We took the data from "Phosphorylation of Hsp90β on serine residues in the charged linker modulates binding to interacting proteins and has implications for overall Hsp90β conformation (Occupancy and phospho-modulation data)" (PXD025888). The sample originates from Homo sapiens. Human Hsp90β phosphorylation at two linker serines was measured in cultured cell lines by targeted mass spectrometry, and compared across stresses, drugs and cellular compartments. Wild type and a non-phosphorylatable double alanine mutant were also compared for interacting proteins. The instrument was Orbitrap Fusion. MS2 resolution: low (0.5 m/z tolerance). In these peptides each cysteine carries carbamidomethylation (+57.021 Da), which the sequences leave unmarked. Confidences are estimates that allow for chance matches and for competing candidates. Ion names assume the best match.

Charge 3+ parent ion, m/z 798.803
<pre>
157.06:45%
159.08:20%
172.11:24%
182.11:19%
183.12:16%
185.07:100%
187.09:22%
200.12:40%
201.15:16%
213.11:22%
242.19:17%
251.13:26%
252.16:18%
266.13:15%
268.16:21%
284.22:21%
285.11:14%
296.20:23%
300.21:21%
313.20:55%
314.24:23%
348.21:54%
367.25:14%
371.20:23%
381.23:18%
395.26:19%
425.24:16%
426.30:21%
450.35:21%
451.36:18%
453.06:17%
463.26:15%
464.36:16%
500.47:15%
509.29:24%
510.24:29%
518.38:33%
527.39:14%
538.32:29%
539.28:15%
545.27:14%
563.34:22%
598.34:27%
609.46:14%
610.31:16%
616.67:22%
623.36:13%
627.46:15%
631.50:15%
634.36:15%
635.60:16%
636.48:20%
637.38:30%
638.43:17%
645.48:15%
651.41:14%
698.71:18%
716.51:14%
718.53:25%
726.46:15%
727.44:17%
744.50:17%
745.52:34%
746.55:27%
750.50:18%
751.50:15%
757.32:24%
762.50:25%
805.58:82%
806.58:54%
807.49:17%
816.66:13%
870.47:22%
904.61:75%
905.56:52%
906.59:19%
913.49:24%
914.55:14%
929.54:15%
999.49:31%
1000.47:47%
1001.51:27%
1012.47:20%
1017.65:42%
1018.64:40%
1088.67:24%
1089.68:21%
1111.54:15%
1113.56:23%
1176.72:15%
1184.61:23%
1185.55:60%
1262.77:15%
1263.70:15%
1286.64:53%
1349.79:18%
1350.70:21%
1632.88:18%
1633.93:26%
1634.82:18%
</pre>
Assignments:
172.11  a2
182.11  b2-H2O
200.12  b2
268.16  y2
296.20  b3-NH3
313.20  b3
381.23  y3
395.26  b4-NH3
453.06  y8^2
509.29  b5-H2O or y9^2
510.24  b5-NH3
518.38  y4
527.39  b5
610.31  b12^2
631.50  y5
718.53  y6
744.50  b7-H2O
762.50  b7
805.58  y7
806.58  y7 M+1
904.61  y8
905.56  y8 M+1
929.54  b9-NH3
1017.65  y9
1088.67  y10
1262.77  y12
1349.79  y13
1632.88  y16
Hits:
1. QAIVDK[+8.0142]VPSVSSSALVSSLHLLK[+8.0142] (confidence 99%)
Mods: a heavy SILAC label on K6 and a heavy SILAC label on K23
Formula: C94[13C]12H184N24[15N]4O33
Theoretical neutral mass: 2393.3865 Da
Bonds covered: 16 of 22
Order taken from the database: Q1-A2, V4-D5, K6-V7, P8-V10, L22-K23